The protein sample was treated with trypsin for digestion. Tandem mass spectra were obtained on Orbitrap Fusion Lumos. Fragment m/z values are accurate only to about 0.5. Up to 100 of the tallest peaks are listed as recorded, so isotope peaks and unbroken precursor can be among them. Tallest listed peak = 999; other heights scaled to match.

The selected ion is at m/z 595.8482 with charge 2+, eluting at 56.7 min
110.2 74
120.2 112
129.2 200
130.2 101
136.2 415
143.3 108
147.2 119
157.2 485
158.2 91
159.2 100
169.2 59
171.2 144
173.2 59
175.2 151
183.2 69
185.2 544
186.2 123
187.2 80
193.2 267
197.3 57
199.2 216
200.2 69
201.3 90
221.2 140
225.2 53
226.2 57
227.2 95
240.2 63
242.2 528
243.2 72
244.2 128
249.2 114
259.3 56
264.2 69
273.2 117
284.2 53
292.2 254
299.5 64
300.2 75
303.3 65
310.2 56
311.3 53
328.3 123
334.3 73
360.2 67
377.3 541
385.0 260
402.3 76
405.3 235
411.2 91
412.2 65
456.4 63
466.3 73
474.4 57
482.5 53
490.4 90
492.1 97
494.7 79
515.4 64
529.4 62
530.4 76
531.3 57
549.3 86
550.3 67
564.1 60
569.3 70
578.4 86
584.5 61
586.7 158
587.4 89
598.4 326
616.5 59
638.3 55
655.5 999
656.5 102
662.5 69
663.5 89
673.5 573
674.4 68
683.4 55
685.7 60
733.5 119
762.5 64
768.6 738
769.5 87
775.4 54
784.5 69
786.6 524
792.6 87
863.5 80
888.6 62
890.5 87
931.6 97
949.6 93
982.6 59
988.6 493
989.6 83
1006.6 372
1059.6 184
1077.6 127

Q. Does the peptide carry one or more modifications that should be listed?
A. No, none.

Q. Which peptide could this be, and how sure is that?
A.
1. IAGYLGTLNLR	99%

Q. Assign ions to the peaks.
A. 136.2 (imm(Y)) | 157.2 (a2+ or y1-H2O+) | 175.2 (y1+) | 185.2 (b2+) | 242.2 (b3+) | 377.3 (a4+) | 402.3 (y3+) | 405.3 (b4+) | 490.4 (a5+) | 515.4 (y4+) | 616.5 (y5+) | 673.5 (y6+) | 674.4 (y6+ isotope) | 786.6 (y7+) | 931.6 (y8-H2O+) | 949.6 (y8+) | 1006.6 (y9+) | 1077.6 (y10+)